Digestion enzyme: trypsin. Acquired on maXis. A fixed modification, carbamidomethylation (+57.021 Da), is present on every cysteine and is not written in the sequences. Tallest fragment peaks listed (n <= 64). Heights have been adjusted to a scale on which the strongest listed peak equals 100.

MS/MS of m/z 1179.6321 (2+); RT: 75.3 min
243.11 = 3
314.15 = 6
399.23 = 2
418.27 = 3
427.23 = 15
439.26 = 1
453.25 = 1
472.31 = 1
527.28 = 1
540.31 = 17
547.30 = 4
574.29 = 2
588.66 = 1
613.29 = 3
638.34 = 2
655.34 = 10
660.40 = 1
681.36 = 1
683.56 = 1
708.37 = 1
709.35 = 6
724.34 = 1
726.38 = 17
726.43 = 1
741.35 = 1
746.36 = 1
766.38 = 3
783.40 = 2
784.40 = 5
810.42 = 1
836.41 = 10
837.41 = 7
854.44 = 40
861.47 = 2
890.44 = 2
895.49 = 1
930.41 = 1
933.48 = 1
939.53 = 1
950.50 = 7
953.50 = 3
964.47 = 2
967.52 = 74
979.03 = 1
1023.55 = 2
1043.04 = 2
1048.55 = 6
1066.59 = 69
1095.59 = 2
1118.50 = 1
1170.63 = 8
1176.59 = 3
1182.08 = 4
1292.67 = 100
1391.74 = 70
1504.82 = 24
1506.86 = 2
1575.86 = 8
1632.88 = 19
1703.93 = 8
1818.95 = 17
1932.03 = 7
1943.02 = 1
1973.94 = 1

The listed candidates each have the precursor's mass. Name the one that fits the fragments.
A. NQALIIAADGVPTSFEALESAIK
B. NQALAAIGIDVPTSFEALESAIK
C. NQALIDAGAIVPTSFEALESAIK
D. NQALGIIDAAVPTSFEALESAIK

NQALIDAGAIVPTSFEALESAIK, option C. Matched b and y ions by option: 13 for A, 13 for B, 20 for C and 11 for D.

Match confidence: 99%
Marked peaks: y12 (1292.67), b10 (967.52), y13 (1391.74), b11 (1066.59), b9 (854.44), y14 (1504.82), y16 (1632.88), b7 (726.38), y18 (1818.95), b5 (540.31), b4 (427.23), b6 (655.34), y17 (1703.93), y15 (1575.86), p-H2O++ (1170.63), y19 (1932.03), b9-NH3 (837.41), b3 (314.15), b7-NH3 (709.35), y5 (547.30), y4 (418.27), a4 (399.23), b8 (783.40), a10 (939.53), y6 (660.40), b7-H2O (708.37)